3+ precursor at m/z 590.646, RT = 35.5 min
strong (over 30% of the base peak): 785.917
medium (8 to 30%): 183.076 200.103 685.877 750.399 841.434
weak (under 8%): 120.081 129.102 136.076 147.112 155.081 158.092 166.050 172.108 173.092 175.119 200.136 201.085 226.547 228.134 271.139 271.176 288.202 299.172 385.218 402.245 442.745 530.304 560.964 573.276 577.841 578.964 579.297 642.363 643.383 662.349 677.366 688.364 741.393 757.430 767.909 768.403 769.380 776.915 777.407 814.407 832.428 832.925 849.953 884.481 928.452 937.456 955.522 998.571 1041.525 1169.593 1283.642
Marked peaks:
  175.119 y1
  288.202 y2
  402.245 y3
  530.304 y4
  643.383 y5
  757.430 y6
  998.571 y8
  577.841 y9++
  642.363 y10++
  685.877 y11++
  750.399 y12++
  785.917 y13++
  849.953 y14++
  200.103 b2
  271.139 b3
  158.092 y1-NH3
  271.176 y2-NH3
  385.218 y3-NH3
  677.366 y11-NH3++
  741.393 y12-H2O++
  776.915 y13-H2O++
  777.407 y13-NH3++
  841.434 y14-NH3++
  183.076 b2-NH3
  172.108 a2
  173.092 int(AE-CO)
  201.085 int(AE)
  228.134 int(NI)
ID: AQAESERLQNIQNIR 99%
Calculated mass: 1768.9180 Da
Bonds covered: 13 of 14
Source protein: Lipid A core-O-antigen ligase-like enyme (Ferpe_0250, H9UA53)
Location: 572-586

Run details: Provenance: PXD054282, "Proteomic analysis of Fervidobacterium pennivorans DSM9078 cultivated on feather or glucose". Source species: Fervidobacterium pennivorans DSM 9078. Sample conditions: strain: DSM 9078; genome: CP003260. Protein cleavage by trypsin. Spectra from Orbitrap Exploris 480.